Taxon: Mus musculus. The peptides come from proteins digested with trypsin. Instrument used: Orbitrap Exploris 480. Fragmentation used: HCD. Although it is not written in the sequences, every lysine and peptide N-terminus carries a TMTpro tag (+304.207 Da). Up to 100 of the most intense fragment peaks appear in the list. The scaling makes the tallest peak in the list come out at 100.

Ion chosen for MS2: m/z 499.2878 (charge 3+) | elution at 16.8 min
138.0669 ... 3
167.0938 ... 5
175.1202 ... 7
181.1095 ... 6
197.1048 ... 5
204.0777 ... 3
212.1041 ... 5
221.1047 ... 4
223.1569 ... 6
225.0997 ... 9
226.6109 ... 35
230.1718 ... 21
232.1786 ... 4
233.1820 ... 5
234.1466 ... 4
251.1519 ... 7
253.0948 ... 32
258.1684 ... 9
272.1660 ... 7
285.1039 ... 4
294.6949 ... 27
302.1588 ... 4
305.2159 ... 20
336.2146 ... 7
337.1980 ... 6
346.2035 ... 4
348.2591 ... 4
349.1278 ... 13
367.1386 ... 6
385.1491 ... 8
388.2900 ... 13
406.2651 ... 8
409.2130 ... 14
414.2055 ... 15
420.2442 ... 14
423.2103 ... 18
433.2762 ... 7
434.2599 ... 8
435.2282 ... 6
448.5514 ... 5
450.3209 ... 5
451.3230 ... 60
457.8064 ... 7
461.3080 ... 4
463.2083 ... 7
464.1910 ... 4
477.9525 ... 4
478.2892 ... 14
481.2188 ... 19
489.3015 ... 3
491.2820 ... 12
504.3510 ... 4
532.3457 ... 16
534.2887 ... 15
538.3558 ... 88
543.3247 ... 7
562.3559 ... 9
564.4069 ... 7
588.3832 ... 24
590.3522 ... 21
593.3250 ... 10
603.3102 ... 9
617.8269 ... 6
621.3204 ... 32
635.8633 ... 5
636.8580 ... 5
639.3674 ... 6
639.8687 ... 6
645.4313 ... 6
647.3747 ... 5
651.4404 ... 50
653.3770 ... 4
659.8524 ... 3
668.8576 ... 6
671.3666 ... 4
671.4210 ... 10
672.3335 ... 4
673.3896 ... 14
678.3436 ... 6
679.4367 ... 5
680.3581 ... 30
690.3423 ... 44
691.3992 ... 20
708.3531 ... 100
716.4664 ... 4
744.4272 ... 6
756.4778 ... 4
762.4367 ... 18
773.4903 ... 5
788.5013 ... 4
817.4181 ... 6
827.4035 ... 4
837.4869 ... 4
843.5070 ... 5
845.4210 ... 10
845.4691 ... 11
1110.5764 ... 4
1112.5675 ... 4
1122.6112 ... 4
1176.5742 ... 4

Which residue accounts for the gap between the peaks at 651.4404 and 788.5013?
The gap amounts to 137.0609; the matching residue is histidine (H) at residue mass 137.0589.

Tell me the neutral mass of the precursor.
1494.842 Da, obtained as 3 × (m/z − 1.00728).

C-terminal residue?
That is lysine (K).

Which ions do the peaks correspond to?
305.2159 [whole tag]; 414.2055 [b5-H2O^2]; 420.2442 [b1]; 423.2103 [b5^2]; 451.3230 [y1]; 534.2887 [b2]; 538.3558 [y2]; 593.3250 [a3]; 603.3102 [b3-H2O]; 621.3204 [b3]; 651.4404 [y3]; 680.3581 [a4]; 690.3423 [b4-H2O]; 708.3531 [b4]; 788.5013 [y4]; 817.4181 [a5]; 827.4035 [b5-H2O]; 845.4210 [b5]

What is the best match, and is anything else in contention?
DNSSHLSK
ID confidence: 0.99

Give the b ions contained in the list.
b1, b2, b3, b4 and b5.